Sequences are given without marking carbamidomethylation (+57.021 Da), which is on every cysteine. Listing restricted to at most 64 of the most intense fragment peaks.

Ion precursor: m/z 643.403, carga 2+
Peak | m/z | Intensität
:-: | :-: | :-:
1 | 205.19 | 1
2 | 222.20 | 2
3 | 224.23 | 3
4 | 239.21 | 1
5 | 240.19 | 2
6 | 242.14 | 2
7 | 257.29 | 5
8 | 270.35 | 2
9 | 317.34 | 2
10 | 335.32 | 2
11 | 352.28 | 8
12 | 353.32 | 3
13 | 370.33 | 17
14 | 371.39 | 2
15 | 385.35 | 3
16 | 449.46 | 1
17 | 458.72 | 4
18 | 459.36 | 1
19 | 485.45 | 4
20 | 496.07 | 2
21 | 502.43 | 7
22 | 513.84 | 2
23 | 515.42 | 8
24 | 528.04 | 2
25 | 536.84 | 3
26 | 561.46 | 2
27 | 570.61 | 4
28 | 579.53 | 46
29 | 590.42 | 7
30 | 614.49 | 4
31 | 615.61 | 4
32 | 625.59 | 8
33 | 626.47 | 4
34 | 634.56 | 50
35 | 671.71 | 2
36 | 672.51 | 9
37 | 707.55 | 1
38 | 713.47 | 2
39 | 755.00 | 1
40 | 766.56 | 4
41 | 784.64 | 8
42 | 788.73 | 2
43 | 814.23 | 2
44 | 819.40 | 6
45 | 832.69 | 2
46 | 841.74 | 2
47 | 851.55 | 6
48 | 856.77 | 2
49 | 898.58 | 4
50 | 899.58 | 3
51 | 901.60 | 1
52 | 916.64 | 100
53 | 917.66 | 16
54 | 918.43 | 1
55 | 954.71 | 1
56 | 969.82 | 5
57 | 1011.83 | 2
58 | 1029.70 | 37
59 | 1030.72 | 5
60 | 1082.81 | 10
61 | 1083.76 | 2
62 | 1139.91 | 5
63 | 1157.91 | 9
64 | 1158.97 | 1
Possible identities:
* KKLPFGIGQIGK 99%
Mods: none | Molecular formula: C61H104N16O14 | Theoretical neutral mass: 1284.7918 Da | Bond coverage: 7 of 11 | From protein: Glycine--tRNA ligase (glyQS, A6QHA8) | Position in protein: 192-203 | Neutral mass: 1284.791 Da
What each peak is:
mz,ion
317.34,y3
502.43,y5
672.51,y7
916.64,y9
1029.70,y10
515.42,y10++
1157.91,y11
579.53,y11++
257.29,b2
370.33,b3
614.49,b5
784.64,b7
969.82,b9
1082.81,b10
898.58,y9-H2O
240.19,b2-NH3
352.28,b3-H2O
766.56,b7-H2O
634.56,parent-H2O++
371.39,b3 M+1
917.66,y9 M+1
1030.72,y10 M+1
1083.76,b10 M+1
1158.97,y11 M+1

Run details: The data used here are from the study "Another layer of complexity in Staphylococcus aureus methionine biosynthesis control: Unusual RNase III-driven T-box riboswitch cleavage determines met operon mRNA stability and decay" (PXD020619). The sample originates from Staphylococcus aureus subsp. aureus str. Newman. The sample: strain: Newman; material: cells; medium: chemically defined medium without methionine; treatment: methionine addition after methionine deprivation; dose: 10 mM methionine. The peptides result from digestion with trypsin. Expect fragment mass errors of up to 0.5 m/z.